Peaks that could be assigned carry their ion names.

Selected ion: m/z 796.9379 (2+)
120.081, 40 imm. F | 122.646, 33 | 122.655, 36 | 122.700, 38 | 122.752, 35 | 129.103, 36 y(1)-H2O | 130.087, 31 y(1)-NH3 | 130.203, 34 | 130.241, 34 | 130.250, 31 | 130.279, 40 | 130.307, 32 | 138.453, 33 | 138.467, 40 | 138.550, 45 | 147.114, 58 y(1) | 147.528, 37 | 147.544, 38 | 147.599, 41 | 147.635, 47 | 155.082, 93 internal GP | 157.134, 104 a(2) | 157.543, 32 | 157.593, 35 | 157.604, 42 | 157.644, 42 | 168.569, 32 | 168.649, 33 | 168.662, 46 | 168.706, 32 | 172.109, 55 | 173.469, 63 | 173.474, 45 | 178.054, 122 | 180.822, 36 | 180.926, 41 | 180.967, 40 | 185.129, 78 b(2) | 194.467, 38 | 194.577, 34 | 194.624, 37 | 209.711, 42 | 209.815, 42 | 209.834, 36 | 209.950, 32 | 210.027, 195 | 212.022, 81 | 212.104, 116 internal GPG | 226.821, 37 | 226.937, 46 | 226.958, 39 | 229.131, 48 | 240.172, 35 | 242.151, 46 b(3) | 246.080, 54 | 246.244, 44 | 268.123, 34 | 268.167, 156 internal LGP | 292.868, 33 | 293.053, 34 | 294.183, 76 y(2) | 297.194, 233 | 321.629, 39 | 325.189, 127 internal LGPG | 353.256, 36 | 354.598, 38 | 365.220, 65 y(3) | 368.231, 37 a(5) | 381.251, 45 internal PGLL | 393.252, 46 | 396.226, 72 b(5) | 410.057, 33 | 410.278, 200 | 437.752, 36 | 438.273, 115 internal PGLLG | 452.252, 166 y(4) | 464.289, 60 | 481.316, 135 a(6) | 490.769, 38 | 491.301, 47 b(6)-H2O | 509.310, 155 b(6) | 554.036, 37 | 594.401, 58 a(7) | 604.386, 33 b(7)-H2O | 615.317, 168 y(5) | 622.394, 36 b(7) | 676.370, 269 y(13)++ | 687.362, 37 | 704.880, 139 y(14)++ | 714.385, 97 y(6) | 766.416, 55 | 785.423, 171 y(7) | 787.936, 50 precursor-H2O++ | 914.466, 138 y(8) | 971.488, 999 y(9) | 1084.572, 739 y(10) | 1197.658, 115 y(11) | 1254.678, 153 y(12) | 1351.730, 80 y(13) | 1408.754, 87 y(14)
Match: ALGPGLLGEAVYSAFK 0.99
Modified residues: none
Theoretical neutral mass: 1591.8610 Da
Mass error: +0.2 ppm
Explained intensity: 62%
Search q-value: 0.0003
Order not shown by the fragments: A1-L2

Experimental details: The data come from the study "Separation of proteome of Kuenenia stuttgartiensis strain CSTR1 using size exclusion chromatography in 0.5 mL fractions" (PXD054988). This sample is of Candidatus Kuenenia stuttgartensis origin. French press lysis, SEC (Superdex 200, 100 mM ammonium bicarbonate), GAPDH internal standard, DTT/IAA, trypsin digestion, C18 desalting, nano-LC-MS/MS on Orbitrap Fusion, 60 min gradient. Sample conditions: run type: fraction series; strain: CSTR1; material: cell extract; extract: size exclusion fraction F4 (0.5 mL); fraction: F4. The proteins were cleaved with trypsin. Fragmentation was carried out by HCD, with Orbitrap Fusion as the instrument.